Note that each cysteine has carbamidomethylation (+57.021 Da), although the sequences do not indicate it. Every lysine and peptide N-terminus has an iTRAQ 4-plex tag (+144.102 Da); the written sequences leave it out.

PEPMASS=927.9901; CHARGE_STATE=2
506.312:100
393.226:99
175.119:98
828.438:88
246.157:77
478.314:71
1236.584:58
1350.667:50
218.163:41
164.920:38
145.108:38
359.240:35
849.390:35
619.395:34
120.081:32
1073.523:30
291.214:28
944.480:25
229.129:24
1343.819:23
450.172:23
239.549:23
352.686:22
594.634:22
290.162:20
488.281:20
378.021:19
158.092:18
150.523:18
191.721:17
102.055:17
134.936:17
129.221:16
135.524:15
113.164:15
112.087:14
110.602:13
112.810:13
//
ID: TFLLYEQAQEEIAR
Certainty: 0.99
Other contenders: n/a
Monoisotopic mass: 1853.9645 Da
Mass error: +0.6 ppm
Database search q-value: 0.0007
Taxon: Mus musculus
Measured neutral mass: 1853.966 Da
Residues the ladder does not order: Q7-E10, I12-A13
What each peak is:
m/z 175.119: y1
m/z 359.240: y3
m/z 488.281: y4
m/z 944.480: y8
m/z 1073.523: y9
m/z 1236.584: y10
m/z 246.157: b1
m/z 393.226: b2
m/z 506.312: b3
m/z 619.395: b4
m/z 158.092: y1-NH3
m/z 229.129: y2-NH3
m/z 1350.667: b10-NH3
m/z 218.163: a1
m/z 478.314: a3
m/z 102.055: immonium E
m/z 112.087: immonium R-NH3
m/z 120.081: immonium F
m/z 145.108: tag ion

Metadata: The sample was obtained from Mus musculus. Conditions of this sample: material: sperm; itraq mix: Cmtm4 knockout and wild type. The digest was prepared with trypsin. Measurements were performed with Q Exactive as the instrument.